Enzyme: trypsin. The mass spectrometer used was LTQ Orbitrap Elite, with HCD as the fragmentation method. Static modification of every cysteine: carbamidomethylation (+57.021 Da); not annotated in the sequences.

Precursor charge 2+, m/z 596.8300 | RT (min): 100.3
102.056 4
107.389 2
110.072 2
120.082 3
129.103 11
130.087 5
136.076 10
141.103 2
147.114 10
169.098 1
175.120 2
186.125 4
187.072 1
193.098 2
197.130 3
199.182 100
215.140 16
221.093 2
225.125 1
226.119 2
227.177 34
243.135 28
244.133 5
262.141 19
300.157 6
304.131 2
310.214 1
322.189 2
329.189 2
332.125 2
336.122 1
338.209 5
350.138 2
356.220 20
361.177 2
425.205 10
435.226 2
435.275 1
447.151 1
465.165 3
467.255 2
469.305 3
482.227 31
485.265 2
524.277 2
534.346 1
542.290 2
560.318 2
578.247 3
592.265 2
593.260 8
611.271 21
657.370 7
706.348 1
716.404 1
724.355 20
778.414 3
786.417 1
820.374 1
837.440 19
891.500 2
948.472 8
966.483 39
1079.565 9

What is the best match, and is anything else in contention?
IIELLEGYDK, 0.99

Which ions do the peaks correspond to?
y1 = 147.114; y2 = 262.141; y3 = 425.205; y4 = 482.227; y5 = 611.271; y6 = 724.355; y7 = 837.440; y8 = 966.483; y9 = 1079.565; b2 = 227.177; b3 = 356.220; b4 = 469.305; y1-18 = 129.103; y1-17 = 130.087; y2-18 = 244.133; y5-18 = 593.260; y6-18 = 706.348; y8-18 = 948.472; b3-18 = 338.209; a2 = 199.182; int EG = 187.072; int GY-28 = 193.098; int IE-28 = 215.140; int GY = 221.093; int IE-18 = 225.125; int IE = 243.135; int LEG = 300.157; int EGY-18 = 332.125; int GYD = 336.122; int EGY = 350.138; int EGYD = 465.165; int ELLE = 485.265; immonium E = 102.056; immonium Y = 136.076

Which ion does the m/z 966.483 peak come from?
That peak, m/z 966.483, is y8: the last 8 residues (ELLEGYDK), charge 1+.

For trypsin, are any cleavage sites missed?
No.